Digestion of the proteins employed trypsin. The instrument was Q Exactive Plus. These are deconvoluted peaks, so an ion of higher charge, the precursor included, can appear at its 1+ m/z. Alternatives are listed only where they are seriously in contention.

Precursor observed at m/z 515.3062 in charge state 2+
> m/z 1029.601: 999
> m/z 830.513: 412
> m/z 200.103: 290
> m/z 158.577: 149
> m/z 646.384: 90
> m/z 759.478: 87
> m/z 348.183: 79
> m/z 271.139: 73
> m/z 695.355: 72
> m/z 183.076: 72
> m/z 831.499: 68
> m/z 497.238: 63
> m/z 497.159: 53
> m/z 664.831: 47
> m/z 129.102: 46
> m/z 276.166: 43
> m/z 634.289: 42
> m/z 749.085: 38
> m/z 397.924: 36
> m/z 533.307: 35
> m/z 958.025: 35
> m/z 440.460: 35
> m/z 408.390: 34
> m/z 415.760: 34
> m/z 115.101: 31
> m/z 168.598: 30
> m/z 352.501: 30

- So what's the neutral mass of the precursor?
  Result 1028.598 Da; calc: (m/z − 1.00728) × 2.

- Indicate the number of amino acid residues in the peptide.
  Residues: 9.

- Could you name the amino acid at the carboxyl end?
  The residue is arginine (R).

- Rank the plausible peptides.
  AQALLKETR
Probability correct: 99%

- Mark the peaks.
  - b2-NH3, 183.076
- b2, 200.103
- b3, 271.139
- y2, 276.166
- y7^2, 415.760
- y4, 533.307
- y5, 646.384
- y6, 759.478
- y7, 830.513
- prec, 1029.601